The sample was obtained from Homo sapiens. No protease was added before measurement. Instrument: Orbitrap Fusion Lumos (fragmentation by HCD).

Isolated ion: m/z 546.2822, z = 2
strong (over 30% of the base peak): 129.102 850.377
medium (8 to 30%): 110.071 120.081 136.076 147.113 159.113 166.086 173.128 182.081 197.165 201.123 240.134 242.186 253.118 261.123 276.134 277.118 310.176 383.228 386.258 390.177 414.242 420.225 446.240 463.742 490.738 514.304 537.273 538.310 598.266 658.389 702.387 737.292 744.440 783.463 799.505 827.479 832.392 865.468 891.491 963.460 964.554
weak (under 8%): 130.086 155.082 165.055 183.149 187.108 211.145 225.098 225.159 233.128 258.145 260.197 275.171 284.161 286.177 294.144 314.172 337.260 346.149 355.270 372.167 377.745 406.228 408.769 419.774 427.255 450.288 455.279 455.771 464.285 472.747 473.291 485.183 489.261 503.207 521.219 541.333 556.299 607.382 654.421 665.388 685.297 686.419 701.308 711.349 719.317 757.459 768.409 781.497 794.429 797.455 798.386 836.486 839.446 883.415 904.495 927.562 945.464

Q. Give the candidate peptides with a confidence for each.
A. KLISEMHSF
Certainty: 99%

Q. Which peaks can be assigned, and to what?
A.
- y1, 166.086
- y2, 253.118
- y3, 390.177
- y4, 521.219
- y6, 737.292
- y7, 850.377
- y8, 963.460
- b2, 242.186
- b3, 355.270
- b5++, 286.177
- b6, 702.387
- b7, 839.446
- b7++, 420.225
- b8++, 463.742
- y3-H2O, 372.167
- y4-H2O, 503.207
- b2-NH3, 225.159
- b3-H2O, 337.260
- p-H2O++, 537.273
- int. SEMH, 485.183
- immonium H, 110.071
- immonium F, 120.081
Looks chimeric with: KQKLTSIQF (2+), giving y2 294.144, b6 686.419, b7 799.505, y7 836.486, b8 927.562